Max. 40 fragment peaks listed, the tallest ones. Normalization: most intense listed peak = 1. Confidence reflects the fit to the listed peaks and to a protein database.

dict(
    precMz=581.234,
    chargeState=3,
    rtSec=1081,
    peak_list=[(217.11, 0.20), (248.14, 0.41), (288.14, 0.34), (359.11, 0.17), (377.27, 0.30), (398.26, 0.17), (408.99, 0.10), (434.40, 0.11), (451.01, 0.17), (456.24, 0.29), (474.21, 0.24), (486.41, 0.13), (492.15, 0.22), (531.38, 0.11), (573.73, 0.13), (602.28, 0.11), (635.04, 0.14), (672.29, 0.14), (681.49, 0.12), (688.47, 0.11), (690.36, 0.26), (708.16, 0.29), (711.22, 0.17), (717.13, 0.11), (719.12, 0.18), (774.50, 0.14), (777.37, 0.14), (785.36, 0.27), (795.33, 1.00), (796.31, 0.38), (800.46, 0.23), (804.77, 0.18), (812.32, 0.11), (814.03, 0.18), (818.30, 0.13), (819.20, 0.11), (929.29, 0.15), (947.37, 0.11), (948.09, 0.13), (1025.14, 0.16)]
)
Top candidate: N[Deamidated]GDGEKDTESESDETK (very strong, 98%)
Modified residues: deamidation on N1
Formula: C66H104N18O37
Monoisotopic mass: 1740.6810 Da
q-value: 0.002
Order taken from the database: G4-E5, E11-S12, T15-K16
Assignments: y2 at 248.14 | y3 at 377.27 | y4 at 492.15 | y6 at 708.16 | y7 at 795.33 | y7²⁺ at 398.26 | y11²⁺ at 635.04 | y14²⁺ at 785.36 | y15²⁺ at 814.03 | b3 at 288.14 | b6 at 602.28 | b7 at 717.13 | b8 at 818.30 | b9 at 947.37 | b9-H2O at 929.29 | b7²⁺ or y3-H2O at 359.11 | y6-H2O or y12-H2O²⁺ at 690.36 | y7 M+1 at 796.31

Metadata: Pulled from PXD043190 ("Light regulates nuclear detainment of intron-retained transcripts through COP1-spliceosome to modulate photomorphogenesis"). Taxon: Arabidopsis thaliana. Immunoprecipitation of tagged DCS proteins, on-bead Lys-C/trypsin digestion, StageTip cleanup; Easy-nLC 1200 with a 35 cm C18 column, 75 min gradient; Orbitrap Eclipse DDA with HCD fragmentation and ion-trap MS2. Recorded for this sample: genotype: DCS6 overexpression (YFP tag); treatment: immunoprecipitation bait DCS6 (YFP tag). Protease used: trypsin. The method of fragmentation was HCD. The fragment scans are low resolution (about ±0.5 m/z).